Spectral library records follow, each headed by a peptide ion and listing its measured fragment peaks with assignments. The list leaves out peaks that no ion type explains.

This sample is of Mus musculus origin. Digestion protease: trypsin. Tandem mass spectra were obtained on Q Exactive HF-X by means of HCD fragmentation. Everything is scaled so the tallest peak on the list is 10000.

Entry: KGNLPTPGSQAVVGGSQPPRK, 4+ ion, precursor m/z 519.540
396.2261[2078] [b4-NH3]
413.2518[4296] [b4]
413.7298[3341] [y8++]
463.2652[3751] [y9++]
497.3201[10000] [y4]
611.3529[5130] [b6]
625.3825[1303] [y5]
732.8985[1644] [y15++]
765.4218[1452] [b8]
769.4295[1601] [y7]
809.4112[939] [y8-NH3]
826.4531[8709] [y8]
852.4612[1051] [b9]
925.5216[4324] [y9]
980.5068[836] [b10]
1024.5793[895] [y10]
1051.5436[945] [b11]
1095.6124[663] [y11]
Confidence in the match: almost certain

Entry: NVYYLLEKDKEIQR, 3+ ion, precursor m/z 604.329
136.0757[5698] [immonium Y]
175.1192[2439] [y1]
186.1237[10000] [a2]
214.1187[2734] [b2]
299.1388[1816] [int(YY-CO)]
303.1779[377] [y2]
327.1338[2220] [int(YY)]
377.1823[845] [b3]
416.2590[667] [y3]
440.2181[1229] [int(YYL)]
458.7624[440] [y7++]
545.3080[724] [y4]
579.8266[1552] [y9++]
636.3708[2524] [y10++]
673.4041[1225] [y5]
717.9016[3245] [y11++]
788.4261[1398] [y6]
799.4332[7168] [y12++]
916.5239[1678] [y7]
1045.5636[1519] [y8]
1158.6439[1039] [y9]
1271.7249[393] [y10]
Confidence in the match: almost certain

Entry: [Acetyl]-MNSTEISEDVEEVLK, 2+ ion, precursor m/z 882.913
129.1026[6211] [y1-H2O]
130.0867[1763] [y1-NH3]
147.1132[2252] [y1]
174.0591[3496] [b1]
184.0723[1772] [int(NS-H2O)]
202.0836[1315] [int(NS)]
260.1982[2129] [y2]
288.1022[4609] [b2]
347.1382[1151] [a3]
357.1236[3149] [b3-H2O]
359.2666[1500] [y3]
375.1347[2423] [b3]
458.1713[5469] [b4-H2O]
473.1888[1525] [int(EDVE)]
488.3099[1833] [y4]
587.2151[5889] [b5-H2O]
605.2250[1238] [b5]
617.3544[1727] [y5]
716.4208[1681] [y6]
718.3083[742] [b6]
831.4476[1826] [y7]
960.4905[2269] [y8]
1029.5186[501] [y9-H2O]
1047.5227[10000] [y9]
1160.6074[5537] [y10]
1271.6357[637] [y11-H2O]
1289.6519[2913] [y11]
1390.7003[1398] [y12]
1477.7200[563] [y13]
1478.7114[709] [y13 iso1]
Confidence in the match: almost certain